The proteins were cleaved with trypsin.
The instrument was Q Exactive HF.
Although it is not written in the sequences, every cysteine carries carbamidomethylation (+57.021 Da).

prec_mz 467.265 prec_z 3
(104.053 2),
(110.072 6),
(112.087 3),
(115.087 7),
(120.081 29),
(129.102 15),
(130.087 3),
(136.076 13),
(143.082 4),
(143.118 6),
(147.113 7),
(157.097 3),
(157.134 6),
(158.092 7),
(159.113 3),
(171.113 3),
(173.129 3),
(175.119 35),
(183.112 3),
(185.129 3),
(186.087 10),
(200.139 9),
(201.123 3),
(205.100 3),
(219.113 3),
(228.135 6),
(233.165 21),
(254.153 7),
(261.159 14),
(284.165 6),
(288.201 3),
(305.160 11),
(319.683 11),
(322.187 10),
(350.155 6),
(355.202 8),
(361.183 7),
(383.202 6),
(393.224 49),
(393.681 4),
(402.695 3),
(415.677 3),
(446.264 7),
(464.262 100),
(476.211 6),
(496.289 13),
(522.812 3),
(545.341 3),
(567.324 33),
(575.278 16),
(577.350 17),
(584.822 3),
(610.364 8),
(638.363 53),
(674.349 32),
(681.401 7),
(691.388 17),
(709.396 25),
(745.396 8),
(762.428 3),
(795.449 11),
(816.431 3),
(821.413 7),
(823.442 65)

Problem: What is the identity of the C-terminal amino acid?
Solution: Residue: arginine (R).

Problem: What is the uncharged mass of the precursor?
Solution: 1398.773 Da = 3 × (m/z − 1.00728).

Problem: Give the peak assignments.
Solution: Imm-R-NH3 112.09 | AA-CO internal 115.09 | Imm-F 120.08 | AA internal 143.08 | IA-CO internal 157.13 | y(1)-NH3 158.09 | y(1) 175.12 | IA internal 185.13 | AN internal 186.09 | NI-CO internal 200.14 | AF internal 219.11 | NI internal 228.14 | b(5)++ 284.17 | y(2)-NH3 305.16 | b(6)++ 319.68 | y(2) 322.19 | b(7)++ 355.20 | b(3) 383.20 | y(3) 393.22 | y(4) 464.26 | b(4) 496.29 | b(5) 567.32 | y(5) 577.35 | a(6) 610.36 | b(6) 638.36 | a(7) 681.40 | y(6) 691.39 | b(7) 709.40 | y(7)-NH3 745.40 | y(7) 762.43 | a(8) 795.45 | y(8)-NH3 816.43 | b(8) 823.44

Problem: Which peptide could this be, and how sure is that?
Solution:
1) RPEIAAANIAAFR (confidence 99%)

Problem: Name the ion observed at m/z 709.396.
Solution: The ion observed at m/z 709.396 is b(7). It represents the first 7 residues (RPEIAAA), charge 1+.

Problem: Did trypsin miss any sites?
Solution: No site was missed.

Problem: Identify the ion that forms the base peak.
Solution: m/z 464.262 represents y(4), namely the last 4 residues (AAFR), charge 1+.

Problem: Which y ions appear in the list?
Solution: y1, y2, y3, y4, y5, y6 and y7.